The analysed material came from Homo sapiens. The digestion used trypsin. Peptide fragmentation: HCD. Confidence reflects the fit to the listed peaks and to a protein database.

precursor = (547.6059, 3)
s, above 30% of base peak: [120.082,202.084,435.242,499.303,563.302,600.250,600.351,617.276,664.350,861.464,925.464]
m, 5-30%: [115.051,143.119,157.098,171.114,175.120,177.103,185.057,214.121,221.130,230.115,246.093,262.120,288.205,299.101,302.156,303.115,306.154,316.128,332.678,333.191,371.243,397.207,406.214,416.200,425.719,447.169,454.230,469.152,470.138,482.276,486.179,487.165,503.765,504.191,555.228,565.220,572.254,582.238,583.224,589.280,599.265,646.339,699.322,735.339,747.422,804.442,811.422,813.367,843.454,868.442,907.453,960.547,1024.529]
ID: SNNMGIVGGFTQM[Oxidation]IR
Probability correct: 99%
Mods: oxidation on M13
From protein: Mitochondrial adenyl nucleotide antiporter SLC25A25 (SLC25A25, Q6KCM7)
Location: 221-235
Species: Homo sapiens
Measured neutral mass: 1639.796 Da
Stretches of unproven order: S1-N2
Fragment annotation: y5 = 664.35, imm F = 120.08, y8 = 925.46, y4 = 563.30, y8-64 = 861.46, y5-64 = 600.35, b2 = 202.08, b6-17 = 600.25, y3 = 435.24, y4-64 = 499.30, b6 = 617.28, y1 = 175.12, y5^2 = 332.68, y7 = 868.44, b3 = 316.13, y8-18^2 = 454.23, y2 = 288.21, y8-18 = 907.45, y7-18^2 = 425.72, y7-64 = 804.44, y6 = 811.42, b5-17 = 487.17, b5 = 504.19, int(NMG) = 303.12, int(GI) = 171.11, int(GI-28) = 143.12, y9-18^2 = 503.77, y6-64 = 747.42, b9-17 = 813.37, y3-64 = 371.24, y9 = 1024.53, y6^2 = 406.21, int(NM) = 246.09, b3-17 = 299.10, y6-18^2 = 397.21, b6-18 = 599.27, b2-17 = 185.06, b5-18 = 486.18, a6 = 589.28, int(NMGI) = 416.20, int(GG) = 115.05, b4 = 447.17, int(MGI) = 302.16, int(GGF) = 262.12, int(VGG) = 214.12, int(TQ) = 230.12, y5-18 = 646.34, b7-17 = 699.32, int(VG) = 157.10